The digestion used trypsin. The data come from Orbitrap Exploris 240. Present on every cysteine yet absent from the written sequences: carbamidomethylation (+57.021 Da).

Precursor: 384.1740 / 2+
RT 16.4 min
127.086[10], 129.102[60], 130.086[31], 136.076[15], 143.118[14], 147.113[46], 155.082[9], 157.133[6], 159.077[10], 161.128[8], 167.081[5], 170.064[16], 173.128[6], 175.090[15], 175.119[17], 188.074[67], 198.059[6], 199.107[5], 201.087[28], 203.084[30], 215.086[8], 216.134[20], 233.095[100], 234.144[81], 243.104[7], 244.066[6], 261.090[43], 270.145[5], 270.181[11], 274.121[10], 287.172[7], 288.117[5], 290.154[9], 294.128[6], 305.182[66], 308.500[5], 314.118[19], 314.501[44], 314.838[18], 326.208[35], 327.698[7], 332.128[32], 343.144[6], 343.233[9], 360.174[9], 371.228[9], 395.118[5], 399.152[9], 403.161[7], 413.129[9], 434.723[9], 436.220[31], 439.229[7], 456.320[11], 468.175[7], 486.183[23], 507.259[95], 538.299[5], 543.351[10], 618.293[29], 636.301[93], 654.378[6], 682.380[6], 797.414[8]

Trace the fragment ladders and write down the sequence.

Precursor m/z 384.1740, charge 2+, neutral mass 766.333 Da.

Beginning at water plus a proton (19.018), read the y ions from the C-terminus:
y1 147.113: +128.095 = K
y2 234.144: +87.031 = S
y3 305.182: +71.038 = A
y4 436.220: +131.038 = M
y5 507.259: +71.039 = A
y6 636.301: +129.042 = E
Spacing between the final y ion and MH+: 131.04 = M

b ladder, starting at 1.007 for a proton, read from the N-terminus:
b2 261.090: +260.083 = a gap that could be E + M
b3 332.128: +71.038 = A

Spectrum assigned to MEAMASK (calc. 766.335 Da).

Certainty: 99%
Peak labels:
129.10 y1-H2O
130.09 y1-NH3
147.11 y1
159.08 int. AS
175.09 int. AM-CO
201.09 int. EA
203.08 int. AM
216.13 y2-H2O
233.10 a2
234.14 y2
261.09 b2
274.12 int. AMA
287.17 y3-H2O
305.18 y3
314.12 b3-H2O
332.13 b3
403.16 int. EAMA
436.22 y4
507.26 y5
618.29 y6-H2O
636.30 y6